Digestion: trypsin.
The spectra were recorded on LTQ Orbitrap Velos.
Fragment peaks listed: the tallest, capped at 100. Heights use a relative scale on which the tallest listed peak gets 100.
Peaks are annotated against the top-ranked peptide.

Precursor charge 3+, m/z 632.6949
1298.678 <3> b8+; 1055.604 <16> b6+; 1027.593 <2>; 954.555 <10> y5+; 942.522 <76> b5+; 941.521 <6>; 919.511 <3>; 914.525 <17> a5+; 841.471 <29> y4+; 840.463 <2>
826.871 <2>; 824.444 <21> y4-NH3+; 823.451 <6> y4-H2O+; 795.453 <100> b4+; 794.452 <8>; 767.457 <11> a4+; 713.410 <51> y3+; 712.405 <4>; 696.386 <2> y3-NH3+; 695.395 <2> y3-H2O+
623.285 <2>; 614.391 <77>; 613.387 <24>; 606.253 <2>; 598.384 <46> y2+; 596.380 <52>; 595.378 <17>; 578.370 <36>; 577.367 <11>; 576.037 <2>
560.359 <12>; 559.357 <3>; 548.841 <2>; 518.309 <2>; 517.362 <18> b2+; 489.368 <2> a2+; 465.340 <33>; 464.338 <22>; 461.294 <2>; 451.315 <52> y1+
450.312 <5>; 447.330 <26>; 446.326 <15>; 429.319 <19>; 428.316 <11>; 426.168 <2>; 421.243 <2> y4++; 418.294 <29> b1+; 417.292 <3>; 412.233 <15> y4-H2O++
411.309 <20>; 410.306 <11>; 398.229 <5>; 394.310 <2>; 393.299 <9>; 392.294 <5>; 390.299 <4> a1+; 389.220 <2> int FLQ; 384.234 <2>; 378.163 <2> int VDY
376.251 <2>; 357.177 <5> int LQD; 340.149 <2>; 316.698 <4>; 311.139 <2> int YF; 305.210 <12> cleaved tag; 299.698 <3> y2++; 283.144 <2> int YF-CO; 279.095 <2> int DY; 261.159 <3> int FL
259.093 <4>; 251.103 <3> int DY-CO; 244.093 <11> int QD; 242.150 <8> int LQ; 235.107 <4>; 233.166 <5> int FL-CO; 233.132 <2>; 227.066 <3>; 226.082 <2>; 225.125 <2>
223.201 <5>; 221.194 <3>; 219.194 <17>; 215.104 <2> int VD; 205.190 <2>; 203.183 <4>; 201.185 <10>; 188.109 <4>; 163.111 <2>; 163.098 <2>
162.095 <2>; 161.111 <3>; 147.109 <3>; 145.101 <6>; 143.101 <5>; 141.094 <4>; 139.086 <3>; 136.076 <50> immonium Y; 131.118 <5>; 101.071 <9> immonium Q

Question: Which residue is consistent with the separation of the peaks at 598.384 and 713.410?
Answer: The residue matching the gap of 115.026 is aspartate (D), residue mass 115.027.

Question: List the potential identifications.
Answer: [iTRAQ8plex]-LVDYFLQDFK[iTRAQ8plex], probability 99%

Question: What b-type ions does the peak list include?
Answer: b1, b2, b4, b5, b6 and b8.

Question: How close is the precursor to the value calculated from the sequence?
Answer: From the calculated m/z, 632.6957, an error of -1.3 ppm follows.

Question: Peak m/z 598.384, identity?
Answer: The peak at m/z 598.384 is assigned to y2+, which represents the last 2 residues (FK), charge 1+.